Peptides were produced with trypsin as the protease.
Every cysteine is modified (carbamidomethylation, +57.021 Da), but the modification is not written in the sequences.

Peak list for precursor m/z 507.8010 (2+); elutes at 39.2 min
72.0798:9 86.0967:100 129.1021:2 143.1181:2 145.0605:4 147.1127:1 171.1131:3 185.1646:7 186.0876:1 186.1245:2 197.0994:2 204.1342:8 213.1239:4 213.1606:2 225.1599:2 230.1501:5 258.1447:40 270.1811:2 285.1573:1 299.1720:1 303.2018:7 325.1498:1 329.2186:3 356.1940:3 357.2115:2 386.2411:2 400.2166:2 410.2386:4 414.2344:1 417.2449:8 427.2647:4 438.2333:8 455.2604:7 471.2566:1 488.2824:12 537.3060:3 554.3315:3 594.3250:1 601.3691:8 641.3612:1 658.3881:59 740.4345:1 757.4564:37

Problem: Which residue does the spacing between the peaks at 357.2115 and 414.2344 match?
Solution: Observed difference: 57.0229. Matching residue: glycine (G). Residue mass: 57.0215.

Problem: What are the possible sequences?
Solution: SGIVGLANVGK
ID confidence: 99%

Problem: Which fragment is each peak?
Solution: y1 (147.1127); y2 (204.1342); y3 (303.2018); y4 (417.2449); y5 (488.2824); y6 (601.3691); y7 (658.3881); y8 (757.4564); b2 (145.0605); b3 (258.1447); b4 (357.2115); b5 (414.2344); y1-H2O (129.1021); y2-H2O (186.1245); y4-NH3 (400.2166); y5-NH3 (471.2566); y7-NH3 (641.3612); y8-NH3 (740.4345); y9-NH3++ (427.2647); a3 (230.1501); a4 (329.2186); a5 (386.2411); GI-CO internal (143.1181); GI internal (171.1131); IV-CO internal (185.1646); AN internal (186.0876); IV internal (213.1606); GIV internal (270.1811); ANV internal (285.1573); LAN internal (299.1720); GLAN internal (356.1940); immonium V (72.0798); immonium L/I (86.0967)

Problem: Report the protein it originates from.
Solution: Obg-like ATPase 1 (SMACR_04940, A0A8S8ZFH1), residues 230 to 240.